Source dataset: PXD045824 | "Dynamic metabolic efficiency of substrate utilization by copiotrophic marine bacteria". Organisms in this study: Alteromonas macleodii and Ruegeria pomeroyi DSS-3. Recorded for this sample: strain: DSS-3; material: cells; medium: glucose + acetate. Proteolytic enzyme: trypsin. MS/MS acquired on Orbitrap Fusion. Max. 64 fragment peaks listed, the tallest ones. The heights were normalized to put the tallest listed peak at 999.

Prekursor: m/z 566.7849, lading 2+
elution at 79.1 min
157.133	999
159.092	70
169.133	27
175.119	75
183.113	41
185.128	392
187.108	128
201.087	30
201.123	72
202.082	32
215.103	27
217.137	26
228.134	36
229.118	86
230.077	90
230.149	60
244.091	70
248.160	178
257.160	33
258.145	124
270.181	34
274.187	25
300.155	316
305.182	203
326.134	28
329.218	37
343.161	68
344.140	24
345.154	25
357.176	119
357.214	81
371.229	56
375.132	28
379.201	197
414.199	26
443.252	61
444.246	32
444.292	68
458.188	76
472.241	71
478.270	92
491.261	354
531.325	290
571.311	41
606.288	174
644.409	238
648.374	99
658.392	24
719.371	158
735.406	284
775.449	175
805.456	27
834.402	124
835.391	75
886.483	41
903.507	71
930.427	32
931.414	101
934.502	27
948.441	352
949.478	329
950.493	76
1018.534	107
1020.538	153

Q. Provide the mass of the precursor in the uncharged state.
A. Taking the proton mass 1.00728 off the m/z and then multiplying by 2 gives 1131.555 Da.

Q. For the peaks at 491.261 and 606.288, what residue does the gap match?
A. gap=115.027; residue=aspartate (D); residue mass=115.027

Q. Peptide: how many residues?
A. 10 amino acid residues.

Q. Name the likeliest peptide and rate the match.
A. ALNDLDWGTK
Estimated confidence: 0.99
Competing matches: -

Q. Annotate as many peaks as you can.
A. a2 = 157.133, Imm-W = 159.092, b2 = 185.128, int(ND-CO) = 202.082, int(LN) = 228.134, int(ND) = 230.077, y2-H2O = 230.149, y2 = 248.160, y3 = 305.182, int(LND) = 343.161, int(WGT) = 345.154, b4 = 414.199, int(NDLD) = 458.188, y4 = 491.261, y5 = 606.288, y6 = 719.371, y7 = 834.402, y8-H2O = 930.427, y8-NH3 = 931.414, y8 = 948.441
Another precursor seems to contribute: IDQMISGIVR/2 at m/z 566.31, with y1 = 175.119, b2 = 229.118, y2 = 274.187, b3 = 357.176, y4 = 444.292, y5 = 531.325, y6 = 644.409, y7 = 775.449, y8 = 903.507, y9 = 1018.534